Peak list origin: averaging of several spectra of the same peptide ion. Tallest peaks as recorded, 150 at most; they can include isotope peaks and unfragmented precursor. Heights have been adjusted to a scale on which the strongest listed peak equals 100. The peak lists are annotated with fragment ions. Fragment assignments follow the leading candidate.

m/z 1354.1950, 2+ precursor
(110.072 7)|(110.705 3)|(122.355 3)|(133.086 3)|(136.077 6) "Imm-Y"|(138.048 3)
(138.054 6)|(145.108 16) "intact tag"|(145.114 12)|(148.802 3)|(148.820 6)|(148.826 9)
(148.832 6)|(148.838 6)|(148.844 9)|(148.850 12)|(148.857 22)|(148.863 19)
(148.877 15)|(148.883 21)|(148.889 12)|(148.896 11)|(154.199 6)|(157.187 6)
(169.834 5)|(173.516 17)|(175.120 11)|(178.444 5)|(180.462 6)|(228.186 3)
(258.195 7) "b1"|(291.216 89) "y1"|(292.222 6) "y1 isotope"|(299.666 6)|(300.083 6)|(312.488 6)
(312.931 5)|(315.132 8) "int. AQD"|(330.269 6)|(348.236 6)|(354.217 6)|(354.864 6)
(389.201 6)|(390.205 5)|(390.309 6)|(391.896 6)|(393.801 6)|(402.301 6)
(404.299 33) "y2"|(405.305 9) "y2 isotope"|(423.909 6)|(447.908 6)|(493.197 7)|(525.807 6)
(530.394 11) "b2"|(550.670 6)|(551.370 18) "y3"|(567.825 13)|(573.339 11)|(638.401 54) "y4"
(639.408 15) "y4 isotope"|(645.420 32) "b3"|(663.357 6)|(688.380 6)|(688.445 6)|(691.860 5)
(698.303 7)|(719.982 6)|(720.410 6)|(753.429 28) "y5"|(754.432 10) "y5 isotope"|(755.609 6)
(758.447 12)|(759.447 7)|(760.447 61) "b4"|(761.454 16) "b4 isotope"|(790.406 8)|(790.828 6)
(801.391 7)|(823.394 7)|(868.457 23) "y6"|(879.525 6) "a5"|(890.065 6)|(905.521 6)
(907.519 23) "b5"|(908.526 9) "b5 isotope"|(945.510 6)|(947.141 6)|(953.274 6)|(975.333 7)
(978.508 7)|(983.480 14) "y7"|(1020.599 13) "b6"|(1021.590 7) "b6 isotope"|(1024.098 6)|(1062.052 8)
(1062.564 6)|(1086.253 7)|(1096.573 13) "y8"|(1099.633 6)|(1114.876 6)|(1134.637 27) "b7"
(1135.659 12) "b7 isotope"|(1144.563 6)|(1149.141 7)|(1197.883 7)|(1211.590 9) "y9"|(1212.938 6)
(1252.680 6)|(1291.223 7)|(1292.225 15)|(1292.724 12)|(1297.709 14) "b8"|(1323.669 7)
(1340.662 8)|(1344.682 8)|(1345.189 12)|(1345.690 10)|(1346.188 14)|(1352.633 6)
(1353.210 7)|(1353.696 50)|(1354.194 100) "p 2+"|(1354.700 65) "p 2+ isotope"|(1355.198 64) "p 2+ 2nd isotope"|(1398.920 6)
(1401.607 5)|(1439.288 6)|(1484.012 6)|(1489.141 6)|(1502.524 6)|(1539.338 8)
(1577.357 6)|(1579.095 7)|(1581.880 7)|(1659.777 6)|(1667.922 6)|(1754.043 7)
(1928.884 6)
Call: (itraq4)-LK(itraq4)DDFLNYAQDIDDDSFIK(itraq4)
Match probability: 99%
Chemical formula: C114[13C]9H187N26[15N]3O39
Matched intensity: 49%
Stretches of unproven order: A9-Q10

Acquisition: Material from Plasmodium falciparum was analysed. Fragmentation type: HCD.